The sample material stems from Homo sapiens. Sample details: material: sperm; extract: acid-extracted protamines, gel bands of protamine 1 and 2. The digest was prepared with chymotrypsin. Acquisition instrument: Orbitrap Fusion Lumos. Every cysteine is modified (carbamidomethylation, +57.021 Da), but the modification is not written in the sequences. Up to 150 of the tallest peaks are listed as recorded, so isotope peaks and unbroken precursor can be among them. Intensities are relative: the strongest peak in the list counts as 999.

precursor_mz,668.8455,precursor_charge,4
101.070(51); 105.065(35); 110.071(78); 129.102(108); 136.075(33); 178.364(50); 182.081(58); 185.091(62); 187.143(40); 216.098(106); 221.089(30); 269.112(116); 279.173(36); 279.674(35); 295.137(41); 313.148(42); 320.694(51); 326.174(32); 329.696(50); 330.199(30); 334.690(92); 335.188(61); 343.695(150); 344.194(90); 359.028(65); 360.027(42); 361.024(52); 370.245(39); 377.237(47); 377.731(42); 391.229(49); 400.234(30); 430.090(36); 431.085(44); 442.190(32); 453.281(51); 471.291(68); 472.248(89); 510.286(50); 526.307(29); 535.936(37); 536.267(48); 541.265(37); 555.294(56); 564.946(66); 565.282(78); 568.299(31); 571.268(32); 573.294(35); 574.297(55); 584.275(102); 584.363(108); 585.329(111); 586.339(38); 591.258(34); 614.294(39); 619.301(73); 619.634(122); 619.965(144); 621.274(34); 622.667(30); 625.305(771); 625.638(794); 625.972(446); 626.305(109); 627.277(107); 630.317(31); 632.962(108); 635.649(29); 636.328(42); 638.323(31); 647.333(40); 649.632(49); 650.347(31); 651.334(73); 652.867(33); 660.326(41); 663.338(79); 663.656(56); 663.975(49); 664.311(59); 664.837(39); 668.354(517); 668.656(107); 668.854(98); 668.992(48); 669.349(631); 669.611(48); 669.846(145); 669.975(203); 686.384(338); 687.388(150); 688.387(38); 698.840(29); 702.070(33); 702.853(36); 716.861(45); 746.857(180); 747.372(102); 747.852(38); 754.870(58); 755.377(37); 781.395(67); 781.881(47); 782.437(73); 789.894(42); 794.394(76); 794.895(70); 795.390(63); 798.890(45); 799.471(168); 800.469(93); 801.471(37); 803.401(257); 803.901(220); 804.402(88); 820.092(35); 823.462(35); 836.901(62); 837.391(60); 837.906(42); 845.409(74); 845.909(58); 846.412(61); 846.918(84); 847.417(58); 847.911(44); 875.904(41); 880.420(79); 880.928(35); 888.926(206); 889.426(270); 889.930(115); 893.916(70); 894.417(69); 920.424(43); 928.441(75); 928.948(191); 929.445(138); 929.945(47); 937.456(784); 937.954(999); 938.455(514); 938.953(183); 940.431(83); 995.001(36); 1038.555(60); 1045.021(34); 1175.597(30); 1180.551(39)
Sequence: SQKQITIPSQEQEHSQKANKISY
ID confidence: 0.99
Other contenders: n/a
Molecular formula: C114H186N34O40; Theoretical neutral mass: 2671.3566 Da; Precursor error: -1.4 ppm; Intensity explained: 55%; Cleavages seen: 13 of 22; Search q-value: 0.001; Source protein: Semenogelin-1 (SEMG1, P04279); Residues: 326-348; Species: Homo sapiens; Neutral mass: 2671.353 Da; Order not shown by the fragments: S1-Q2, K3-Q4, Q10-E11, Q12-H14, S15-Q16, K17-N19, K20-I21
Fragment matches: 101.070: immonium Q, 110.071: immonium H, 136.075: immonium Y, 182.081: y1, 185.091: int(PS), 216.098: b2, 269.112: y2, 295.137: int(PSQ-18), 313.148: int(PSQ), 334.690: b6-18(2+), 343.695: b6(2+), 344.194: int(SQK), 370.245: int(KQI), 391.229: b7-18(2+), 400.234: b7(2+), 442.190: int(PSQE), 471.291: int(KQIT), 472.248: b4, 510.286: y4, 568.299: b5-17, 585.329: b5, 625.305: y16(3+), 625.638: y16(3+) M+1, 625.972: y16(3+) M+2, 626.305: y16(3+) M+3, 686.384: b6, 687.388: b6 M+1, 688.387: b6 M+2, 716.861: y12(2+), 782.437: b7-17, 799.471: b7, 800.469: b7 M+1, 801.471: b7 M+2, 823.462: y7, 836.901: y14-17(2+), 845.409: y14(2+), 845.909: y14(2+) M+1, 846.412: y14(2+) M+2, 846.918: y14(2+) M+3, 880.420: y15-17(2+), 880.928: y15-17(2+) M+1, 888.926: y15(2+), 889.426: y15(2+) M+1, 889.930: y15(2+) M+2, 928.441: y16-18(2+), 928.948: y16-17(2+), 929.445: y16-17(2+) M+1, 929.945: y16-17(2+) M+2, 937.456: y16(2+), 937.954: y16(2+) M+1, 938.455: y16(2+) M+2, 938.953: y16(2+) M+3, 1038.555: y9